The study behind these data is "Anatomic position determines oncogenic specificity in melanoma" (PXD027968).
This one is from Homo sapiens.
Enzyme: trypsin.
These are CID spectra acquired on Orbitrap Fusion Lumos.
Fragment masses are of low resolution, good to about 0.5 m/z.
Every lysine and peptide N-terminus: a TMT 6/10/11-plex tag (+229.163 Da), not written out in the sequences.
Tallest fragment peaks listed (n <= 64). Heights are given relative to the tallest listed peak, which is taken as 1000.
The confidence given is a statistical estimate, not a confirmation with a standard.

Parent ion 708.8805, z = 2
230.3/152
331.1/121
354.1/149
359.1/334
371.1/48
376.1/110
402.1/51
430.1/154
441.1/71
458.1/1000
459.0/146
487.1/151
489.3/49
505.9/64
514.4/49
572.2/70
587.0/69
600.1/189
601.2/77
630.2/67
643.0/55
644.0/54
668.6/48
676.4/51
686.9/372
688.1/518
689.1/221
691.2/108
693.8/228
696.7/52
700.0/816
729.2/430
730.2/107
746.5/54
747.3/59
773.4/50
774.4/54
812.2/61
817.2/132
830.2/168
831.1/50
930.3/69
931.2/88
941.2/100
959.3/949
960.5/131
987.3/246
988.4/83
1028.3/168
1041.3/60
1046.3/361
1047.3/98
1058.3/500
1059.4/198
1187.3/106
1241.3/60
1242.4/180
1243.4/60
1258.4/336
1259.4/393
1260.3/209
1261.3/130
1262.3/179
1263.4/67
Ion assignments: y3 = 371.1; y4 = 458.1; y5 = 587.0; y6 = 688.1; y7 = 817.2; y8 = 930.3; y9 = 987.3; y10 = 1058.3; b1 = 359.1; b2 = 430.1; b3 = 487.1; b4 = 600.1; b5 = 729.2; b6 = 830.2; b7 = 959.3; b8 = 1046.3; b10 = 1242.4; y3-17 = 354.1; y4-17 = 441.1; y10-17 = 1041.3; b6-18 = 812.2; b7-18 = 941.2; b8-18 = 1028.3; a1 = 331.1; a2 = 402.1; a4 = 572.2; precursor-18(2+) = 700.0; b4 iso1 = 601.2; y6 iso1 = 689.1; b5 iso1 = 730.2; b6 iso1 = 831.1; b7 iso1 = 960.5; y9 iso1 = 988.4; b8 iso1 = 1047.3; y10 iso1 = 1059.4; b10 iso1 = 1243.4
First choice: EAGLETESPVR (firm)
PTMs: only the fixed ones
Chemical formula: C57[13C]4H102N15[15N]O22
Monoisotopic mass: 1415.7459 Da
Cleavages seen: 9 of 10
Protein: Peptidyl-prolyl cis-trans isomerase FKBP11 (FKBP11, Q9NYL4)
Position in protein: 26-36
Cleavage: one end was not made by the enzyme
Residues the ladder does not order: P9-V10